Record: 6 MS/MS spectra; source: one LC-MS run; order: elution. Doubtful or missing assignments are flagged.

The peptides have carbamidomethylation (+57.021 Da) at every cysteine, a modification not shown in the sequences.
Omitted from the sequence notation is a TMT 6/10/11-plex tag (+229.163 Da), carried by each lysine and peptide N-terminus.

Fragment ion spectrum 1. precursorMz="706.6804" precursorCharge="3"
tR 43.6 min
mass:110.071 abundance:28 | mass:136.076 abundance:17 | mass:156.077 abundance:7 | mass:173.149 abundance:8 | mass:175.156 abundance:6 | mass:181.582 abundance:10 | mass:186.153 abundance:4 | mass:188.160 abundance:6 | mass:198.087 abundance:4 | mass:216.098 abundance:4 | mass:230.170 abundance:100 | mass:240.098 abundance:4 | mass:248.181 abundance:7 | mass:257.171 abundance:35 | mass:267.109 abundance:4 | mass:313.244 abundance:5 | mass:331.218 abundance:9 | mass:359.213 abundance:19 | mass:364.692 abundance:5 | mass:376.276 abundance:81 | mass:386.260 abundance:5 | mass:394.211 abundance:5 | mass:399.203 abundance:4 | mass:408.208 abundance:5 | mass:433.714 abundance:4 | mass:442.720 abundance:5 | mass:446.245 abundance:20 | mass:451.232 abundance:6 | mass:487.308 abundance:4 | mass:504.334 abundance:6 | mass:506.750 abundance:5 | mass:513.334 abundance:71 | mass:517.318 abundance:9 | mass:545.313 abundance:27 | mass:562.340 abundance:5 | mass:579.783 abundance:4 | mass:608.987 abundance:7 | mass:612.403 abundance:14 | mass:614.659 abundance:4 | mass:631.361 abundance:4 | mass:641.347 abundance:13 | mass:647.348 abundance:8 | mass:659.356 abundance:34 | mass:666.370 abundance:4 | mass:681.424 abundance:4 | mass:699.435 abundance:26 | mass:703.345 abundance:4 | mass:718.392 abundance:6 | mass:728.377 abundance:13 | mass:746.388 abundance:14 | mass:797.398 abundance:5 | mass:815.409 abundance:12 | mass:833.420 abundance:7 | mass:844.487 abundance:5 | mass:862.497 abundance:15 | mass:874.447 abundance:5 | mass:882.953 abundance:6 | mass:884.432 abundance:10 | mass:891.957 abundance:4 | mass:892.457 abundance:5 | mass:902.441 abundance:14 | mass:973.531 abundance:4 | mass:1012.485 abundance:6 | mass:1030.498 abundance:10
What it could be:
* ESVNSSS[+79.9663]QQYSVHK [medium]
* ESVNSS[+79.9663]SQQYSVHK [very low]
Labelled peaks (best match):
230.17: cleaved tag
376.28: y1
513.33: y2
257.17: y2 2+
659.36: b4
110.07: imm H
545.31: b3
699.44: y4
446.25: b2
359.21: b1
136.08: imm Y
862.50: y5
746.39: b5
902.44: b7-H3PO4
612.40: y3
641.35: b4-H2O
728.38: b5-H2O
815.41: b6-H2O
1030.50: b8-H3PO4
517.32: a3
331.22: a1
833.42: b6
718.39: a5
844.49: y5-H2O
681.42: y4-H2O
631.36: a4
973.53: y6-NH3

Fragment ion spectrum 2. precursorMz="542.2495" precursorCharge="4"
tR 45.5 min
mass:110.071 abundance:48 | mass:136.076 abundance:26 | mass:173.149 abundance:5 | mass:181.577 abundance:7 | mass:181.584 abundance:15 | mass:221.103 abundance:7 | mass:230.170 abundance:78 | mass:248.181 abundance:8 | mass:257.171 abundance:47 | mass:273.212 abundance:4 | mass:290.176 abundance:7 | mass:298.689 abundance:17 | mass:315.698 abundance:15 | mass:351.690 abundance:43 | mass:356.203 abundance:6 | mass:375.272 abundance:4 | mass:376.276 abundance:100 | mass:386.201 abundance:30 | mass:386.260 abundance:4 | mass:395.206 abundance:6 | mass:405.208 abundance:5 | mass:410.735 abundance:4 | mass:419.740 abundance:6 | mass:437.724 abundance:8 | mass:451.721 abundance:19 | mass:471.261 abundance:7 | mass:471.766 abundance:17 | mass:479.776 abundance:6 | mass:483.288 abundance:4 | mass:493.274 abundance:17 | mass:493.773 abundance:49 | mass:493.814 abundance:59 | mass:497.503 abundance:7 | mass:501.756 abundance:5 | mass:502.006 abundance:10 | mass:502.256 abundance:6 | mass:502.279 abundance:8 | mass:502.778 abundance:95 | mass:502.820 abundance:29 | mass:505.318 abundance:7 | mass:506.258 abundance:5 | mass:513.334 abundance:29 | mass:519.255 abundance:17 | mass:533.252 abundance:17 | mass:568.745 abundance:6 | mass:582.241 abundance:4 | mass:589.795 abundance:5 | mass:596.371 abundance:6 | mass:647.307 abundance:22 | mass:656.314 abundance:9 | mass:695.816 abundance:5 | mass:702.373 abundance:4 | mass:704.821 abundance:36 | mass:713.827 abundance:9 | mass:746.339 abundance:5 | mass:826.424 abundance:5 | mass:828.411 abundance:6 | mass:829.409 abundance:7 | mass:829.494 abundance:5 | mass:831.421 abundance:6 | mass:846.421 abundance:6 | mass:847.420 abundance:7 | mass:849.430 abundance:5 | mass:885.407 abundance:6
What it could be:
* NRSDS[+79.9663]MYLDDM[+15.9949]HK [high]
Labelled peaks:
376.28: y1
230.17: cleaved tag
110.07: imm H
257.17: y2 2+
351.69: b4 2+
704.82: b10-H3PO4 2+
386.20: b5-H3PO4 2+
513.33: y2
136.08: imm Y
647.31: b9-H3PO4 2+
451.72: b6-H3PO4 2+
533.25: b7-H3PO4 2+
596.37: y3-CH4SO
502.26: y6 2+
589.80: b8-H3PO4 2+
826.42: y5-CH4SO
702.37: b4
582.24: b7 2+
483.29: b2-NH3

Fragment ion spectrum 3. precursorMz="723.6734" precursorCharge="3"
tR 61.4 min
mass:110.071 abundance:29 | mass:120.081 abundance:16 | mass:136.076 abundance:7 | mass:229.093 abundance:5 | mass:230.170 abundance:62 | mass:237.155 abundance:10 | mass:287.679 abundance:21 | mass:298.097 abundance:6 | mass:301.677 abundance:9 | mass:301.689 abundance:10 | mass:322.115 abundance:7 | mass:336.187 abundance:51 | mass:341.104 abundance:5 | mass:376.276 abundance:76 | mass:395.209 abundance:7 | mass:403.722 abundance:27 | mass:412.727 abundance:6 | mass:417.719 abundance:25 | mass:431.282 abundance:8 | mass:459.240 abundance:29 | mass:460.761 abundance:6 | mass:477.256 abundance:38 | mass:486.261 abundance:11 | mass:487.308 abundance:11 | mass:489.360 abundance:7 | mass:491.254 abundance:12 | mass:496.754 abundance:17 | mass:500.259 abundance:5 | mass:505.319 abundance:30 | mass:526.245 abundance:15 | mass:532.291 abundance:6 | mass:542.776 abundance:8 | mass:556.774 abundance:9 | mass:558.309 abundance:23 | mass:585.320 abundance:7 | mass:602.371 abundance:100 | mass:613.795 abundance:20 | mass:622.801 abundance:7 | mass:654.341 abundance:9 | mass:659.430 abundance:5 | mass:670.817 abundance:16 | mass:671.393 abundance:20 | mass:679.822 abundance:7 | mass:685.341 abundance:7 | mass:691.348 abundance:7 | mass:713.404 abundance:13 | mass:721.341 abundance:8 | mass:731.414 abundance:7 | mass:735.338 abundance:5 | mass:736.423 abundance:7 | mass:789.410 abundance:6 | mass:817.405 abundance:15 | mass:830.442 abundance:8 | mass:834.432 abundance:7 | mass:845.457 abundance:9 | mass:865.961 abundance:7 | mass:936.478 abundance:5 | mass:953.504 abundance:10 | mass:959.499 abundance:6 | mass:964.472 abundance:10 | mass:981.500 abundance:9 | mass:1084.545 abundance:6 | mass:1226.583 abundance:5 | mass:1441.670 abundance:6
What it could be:
* SRES[+79.9663]YFMNNEPEK [high]
Labelled peaks:
602.37: y3
376.28: y1
230.17: cleaved tag
336.19: b4-H3PO4 2+
505.32: y2
417.72: b5-H3PO4 2+
613.80: b8-H3PO4 2+
120.08: imm F
670.82: b9-H3PO4 2+
713.40: y4-H2O
491.25: b6-H3PO4 2+
487.31: y2-H2O
301.69: y3 2+
237.16: b2 2+
981.50: b6-H3PO4
301.68: b3 2+
845.46: y5
556.77: b7-H3PO4 2+
731.41: y4
136.08: imm Y
834.43: b5-H3PO4
585.32: b3-NH3
959.50: y6
229.09: int. NN
1226.58: b8-H3PO4
735.34: b10-H3PO4 2+

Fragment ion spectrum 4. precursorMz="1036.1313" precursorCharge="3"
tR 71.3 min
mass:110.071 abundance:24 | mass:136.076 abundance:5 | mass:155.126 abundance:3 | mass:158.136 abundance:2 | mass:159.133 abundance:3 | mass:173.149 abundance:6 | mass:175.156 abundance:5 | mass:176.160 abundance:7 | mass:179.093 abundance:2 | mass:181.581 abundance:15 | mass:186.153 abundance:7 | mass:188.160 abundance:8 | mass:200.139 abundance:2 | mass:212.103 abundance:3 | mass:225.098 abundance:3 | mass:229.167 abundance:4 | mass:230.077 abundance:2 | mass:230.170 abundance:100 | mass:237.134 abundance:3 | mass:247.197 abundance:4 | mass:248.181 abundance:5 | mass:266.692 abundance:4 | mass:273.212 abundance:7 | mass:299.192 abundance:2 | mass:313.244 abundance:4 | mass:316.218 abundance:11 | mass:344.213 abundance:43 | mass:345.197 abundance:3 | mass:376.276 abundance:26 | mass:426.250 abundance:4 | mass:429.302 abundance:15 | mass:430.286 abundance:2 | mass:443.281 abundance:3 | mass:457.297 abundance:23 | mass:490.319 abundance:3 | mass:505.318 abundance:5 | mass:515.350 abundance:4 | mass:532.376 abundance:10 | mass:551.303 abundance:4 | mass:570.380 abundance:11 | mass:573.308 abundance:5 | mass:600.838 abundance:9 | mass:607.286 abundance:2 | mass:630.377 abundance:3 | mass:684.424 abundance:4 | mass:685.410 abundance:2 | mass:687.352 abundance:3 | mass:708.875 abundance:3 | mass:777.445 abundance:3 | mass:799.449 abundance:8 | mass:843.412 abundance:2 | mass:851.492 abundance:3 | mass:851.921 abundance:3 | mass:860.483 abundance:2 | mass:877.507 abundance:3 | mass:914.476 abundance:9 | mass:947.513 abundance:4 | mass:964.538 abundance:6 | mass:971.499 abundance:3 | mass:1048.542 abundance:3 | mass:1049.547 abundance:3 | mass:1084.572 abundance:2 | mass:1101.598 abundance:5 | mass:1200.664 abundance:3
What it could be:
* NILNDDGSS[+79.9663]DGNDTDVHSM[+15.9949]FDRK [very low]
* NILNDDGS[+79.9663]SDGNDTDVHSM[+15.9949]FDRK [very low]
* NILNDDGSSDGNDTDVHS[+79.9663]M[+15.9949]FDRK [very low]
* NILNDDGSSDGNDT[+79.9663]DVHSM[+15.9949]FDRK [very low]
Labelled peaks (best match):
230.17: cleaved tag
344.21: b1
376.28: y1
110.07: imm H
457.30: b2
429.30: a2
570.38: b3
316.22: a1
532.38: y2
914.48: b6
799.45: b5
964.54: y6-CH4SO
1101.60: y7-CH4SO
684.42: b4
515.35: y2-NH3
266.69: y2 2+
237.13: int. VH
971.50: b7
225.10: int. HS
1200.66: y8-CH4SO
630.38: y3-NH3
777.45: y4-NH3
877.51: y5-CH4SO
230.08: int. ND

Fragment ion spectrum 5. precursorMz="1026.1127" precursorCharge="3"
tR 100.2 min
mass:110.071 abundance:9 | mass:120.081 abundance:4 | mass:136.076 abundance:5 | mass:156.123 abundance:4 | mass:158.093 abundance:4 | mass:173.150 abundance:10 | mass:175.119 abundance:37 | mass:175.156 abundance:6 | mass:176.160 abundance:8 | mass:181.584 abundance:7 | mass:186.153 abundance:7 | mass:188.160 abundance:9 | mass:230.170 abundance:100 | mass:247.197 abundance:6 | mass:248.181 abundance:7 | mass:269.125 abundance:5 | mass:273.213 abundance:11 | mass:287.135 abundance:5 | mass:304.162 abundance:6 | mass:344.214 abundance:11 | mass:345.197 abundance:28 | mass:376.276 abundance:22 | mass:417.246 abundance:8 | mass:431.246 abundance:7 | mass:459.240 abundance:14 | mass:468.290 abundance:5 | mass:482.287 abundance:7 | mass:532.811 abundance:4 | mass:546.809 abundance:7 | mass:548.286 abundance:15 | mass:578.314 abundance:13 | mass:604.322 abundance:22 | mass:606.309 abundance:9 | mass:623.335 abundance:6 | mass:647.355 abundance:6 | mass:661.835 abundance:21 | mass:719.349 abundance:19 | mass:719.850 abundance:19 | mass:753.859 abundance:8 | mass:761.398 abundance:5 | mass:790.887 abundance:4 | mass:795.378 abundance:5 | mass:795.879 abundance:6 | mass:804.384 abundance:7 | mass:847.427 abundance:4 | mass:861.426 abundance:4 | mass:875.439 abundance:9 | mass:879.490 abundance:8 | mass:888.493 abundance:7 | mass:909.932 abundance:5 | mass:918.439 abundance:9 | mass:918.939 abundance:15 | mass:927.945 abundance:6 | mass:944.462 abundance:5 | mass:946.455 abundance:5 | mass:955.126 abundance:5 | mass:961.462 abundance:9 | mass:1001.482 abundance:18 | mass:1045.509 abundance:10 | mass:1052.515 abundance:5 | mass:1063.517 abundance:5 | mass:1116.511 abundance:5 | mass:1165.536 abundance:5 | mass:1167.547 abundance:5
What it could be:
* DNFKEDDDS[+79.9663]TLDTS[+79.9663]NNVMLER [medium]
* DNFKEDDDST[+79.9663]LDTS[+79.9663]NNVMLER [very low]
* DNFKEDDDS[+79.9663]TLDT[+79.9663]SNNVMLER [very low]
Labelled peaks (best match):
230.17: cleaved tag
175.12: y1
345.20: b1
604.32: b6 2+
661.84: b7 2+
719.85: b8 2+ 13C
719.35: b8 2+
918.94: b12-H3PO4 2+ 13C
548.29: y4
459.24: b2
578.31: a3
1045.51: y9-H3PO4
875.44: y7
918.44: b12-H3PO4 2+
606.31: b3
417.25: y3
753.86: b9-H3PO4 2+
431.25: a2
546.81: b5 2+
482.29: b4 2+
804.38: b10-H3PO4 2+
647.36: y5
304.16: y2
944.46: y8-H3PO4
761.40: y6
287.14: y2-NH3
158.09: y1-NH3
120.08: imm F

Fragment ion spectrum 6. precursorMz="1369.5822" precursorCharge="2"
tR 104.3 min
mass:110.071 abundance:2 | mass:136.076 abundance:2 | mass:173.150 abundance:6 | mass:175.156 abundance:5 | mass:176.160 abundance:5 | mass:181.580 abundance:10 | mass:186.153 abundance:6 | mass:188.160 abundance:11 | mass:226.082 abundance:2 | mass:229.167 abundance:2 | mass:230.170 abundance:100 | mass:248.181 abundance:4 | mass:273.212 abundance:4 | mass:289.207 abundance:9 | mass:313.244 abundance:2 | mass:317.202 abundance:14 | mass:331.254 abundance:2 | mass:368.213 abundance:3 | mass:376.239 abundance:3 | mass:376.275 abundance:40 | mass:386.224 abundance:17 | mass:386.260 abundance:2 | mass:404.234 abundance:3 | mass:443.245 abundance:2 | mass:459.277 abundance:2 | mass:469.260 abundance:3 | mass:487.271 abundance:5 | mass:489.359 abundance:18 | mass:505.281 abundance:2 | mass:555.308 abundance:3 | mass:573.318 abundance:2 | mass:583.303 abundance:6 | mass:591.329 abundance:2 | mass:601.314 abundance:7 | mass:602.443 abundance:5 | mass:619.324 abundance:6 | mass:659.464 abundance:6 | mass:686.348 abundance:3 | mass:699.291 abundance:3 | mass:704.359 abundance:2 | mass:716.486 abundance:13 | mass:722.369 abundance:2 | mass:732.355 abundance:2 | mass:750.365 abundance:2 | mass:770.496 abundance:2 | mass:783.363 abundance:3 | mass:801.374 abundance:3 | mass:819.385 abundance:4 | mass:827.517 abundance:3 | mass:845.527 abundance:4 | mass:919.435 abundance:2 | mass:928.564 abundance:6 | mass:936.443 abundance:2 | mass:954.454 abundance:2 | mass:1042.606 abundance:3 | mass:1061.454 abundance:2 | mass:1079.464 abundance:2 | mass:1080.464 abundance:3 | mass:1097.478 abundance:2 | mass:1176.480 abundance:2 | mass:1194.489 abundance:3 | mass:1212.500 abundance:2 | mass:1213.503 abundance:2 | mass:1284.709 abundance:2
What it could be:
* SSTNMS[+79.9663]Y[+79.9663]DDNQNM[+15.9949]EGGLLK [high]
Labelled peaks:
230.17: cleaved tag
376.28: y1
489.36: y2
386.22: b2-H2O
317.20: b1
716.49: y5
289.21: a1
601.31: b4-H2O
619.32: b4
659.46: y4
928.56: y7-CH4SO
602.44: y3
487.27: b3-H2O
845.53: y6
819.39: b6-H3PO4
404.23: b2
376.24: a2
1042.61: y8-CH4SO
827.52: y6-H2O
732.36: b5-H2O
591.33: a4
750.37: b5
136.08: imm Y
1284.71: y10-CH4SO
505.28: b3
722.37: a5

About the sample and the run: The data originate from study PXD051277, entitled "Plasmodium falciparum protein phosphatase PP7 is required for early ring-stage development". This sample is of Plasmodium falciparum 3D7 origin. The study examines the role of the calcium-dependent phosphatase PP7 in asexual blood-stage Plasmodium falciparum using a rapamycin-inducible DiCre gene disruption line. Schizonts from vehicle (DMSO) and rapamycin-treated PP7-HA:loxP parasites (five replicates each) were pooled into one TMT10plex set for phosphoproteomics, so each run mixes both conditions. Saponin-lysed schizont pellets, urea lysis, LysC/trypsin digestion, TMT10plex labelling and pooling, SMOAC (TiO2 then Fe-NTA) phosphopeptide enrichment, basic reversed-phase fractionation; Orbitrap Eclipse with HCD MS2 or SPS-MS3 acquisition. Sample conditions: strain: 3D7 DiCre PP7-HA:loxP; material: schizonts (saponin-lysed parasite pellet); medium: RPMI 1640 with Albumax II in human erythrocytes; extract: SMOAC phosphopeptide enrichment, basic reversed-phase fractionation; tmt channels: vehicle (DMSO) vs rapamycin-induced PP7 disruption, 5 each; fraction: fraction 4. The peptides result from digestion with trypsin. The peptide ions were fragmented by HCD; the mass spectrometer was Orbitrap Eclipse.